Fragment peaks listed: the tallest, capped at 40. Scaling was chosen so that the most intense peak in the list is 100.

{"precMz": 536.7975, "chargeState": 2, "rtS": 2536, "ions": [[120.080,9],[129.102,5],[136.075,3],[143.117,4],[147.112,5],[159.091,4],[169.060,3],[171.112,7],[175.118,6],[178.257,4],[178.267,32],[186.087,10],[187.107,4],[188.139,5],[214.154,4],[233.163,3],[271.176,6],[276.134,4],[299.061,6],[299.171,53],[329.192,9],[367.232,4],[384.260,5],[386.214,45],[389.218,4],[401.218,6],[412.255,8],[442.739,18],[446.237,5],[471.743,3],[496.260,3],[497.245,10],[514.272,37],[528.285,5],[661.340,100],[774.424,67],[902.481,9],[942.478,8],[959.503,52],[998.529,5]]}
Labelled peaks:
* 175.118 = y1
* 329.192 = y3
* 386.214 = y4
* 514.272 = y5
* 661.340 = y6
* 774.424 = y7
* 902.481 = y8
* 959.503 = y9
* 171.112 = b2
* 299.171 = b3
* 412.255 = b4
* 497.245 = y5-17
* 942.478 = y9-17
* 471.743 = y9-17(2+)
* 143.117 = a2
* 271.176 = a3
* 384.260 = a4
* 528.285 = precursor-17(2+)
* 186.087 = internal-GQ
* 276.134 = internal-FQ
* 389.218 = internal-QLF
* 446.237 = internal-GQLF
* 120.080 = immonium F
Candidate sequences:
1. IGQLFQGPGR (99%)
Elemental formula: C48H77N15O13
Cleavages seen: 8 of 9
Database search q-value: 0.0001
Neutral mass: 1071.580 Da

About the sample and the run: Sample conditions: organism: Papio (baboon). Proteins were proteolysed with trypsin. Instrument: Orbitrap Fusion Lumos, HCD.